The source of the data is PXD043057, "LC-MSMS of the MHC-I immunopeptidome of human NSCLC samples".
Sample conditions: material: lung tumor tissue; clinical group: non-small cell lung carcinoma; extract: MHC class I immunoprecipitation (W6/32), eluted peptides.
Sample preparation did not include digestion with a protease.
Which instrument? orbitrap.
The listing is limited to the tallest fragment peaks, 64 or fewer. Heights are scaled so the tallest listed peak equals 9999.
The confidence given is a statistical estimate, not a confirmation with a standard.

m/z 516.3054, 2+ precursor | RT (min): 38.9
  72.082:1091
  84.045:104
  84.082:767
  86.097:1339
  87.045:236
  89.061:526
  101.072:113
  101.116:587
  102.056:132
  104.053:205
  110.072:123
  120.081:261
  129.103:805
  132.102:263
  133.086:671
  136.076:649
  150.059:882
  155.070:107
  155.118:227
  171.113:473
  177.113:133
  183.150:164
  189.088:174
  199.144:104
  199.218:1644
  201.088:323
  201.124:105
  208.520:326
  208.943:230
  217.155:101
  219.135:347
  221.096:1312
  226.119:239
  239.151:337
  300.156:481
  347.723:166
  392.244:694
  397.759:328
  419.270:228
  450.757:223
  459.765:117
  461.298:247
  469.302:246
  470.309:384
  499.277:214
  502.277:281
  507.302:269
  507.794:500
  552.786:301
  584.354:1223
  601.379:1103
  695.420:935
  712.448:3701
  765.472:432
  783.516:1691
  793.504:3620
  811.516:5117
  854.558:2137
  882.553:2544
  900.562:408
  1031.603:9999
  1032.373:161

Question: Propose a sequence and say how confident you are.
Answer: VRTLNKVAM
Confidence: 0.99

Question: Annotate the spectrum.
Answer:
150.059 → y1
221.096 → y2
470.309 → b4
584.354 → b5
712.448 → b6
811.516 → b7
882.553 → b8
239.151 → b2-NH3
695.420 → b6-NH3
347.723 → b6-H2O(2+)
793.504 → b7-H2O
783.516 → a7
854.558 → a8
507.302 → parent-H2O(2+)
507.794 → parent-NH3(2+)
1031.603 → parent
171.113 → internal VA
72.082 → immonium V
84.082 → immonium K-NH3
86.097 → immonium L/I
104.053 → immonium M

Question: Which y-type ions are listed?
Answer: y1 and y2.

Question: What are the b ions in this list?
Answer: b4, b5, b6, b7 and b8.

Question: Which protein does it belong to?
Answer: Coatomer subunit gamma-2 (COPG2, Q9UBF2), residues 308 to 316 (shared; other genes: 1).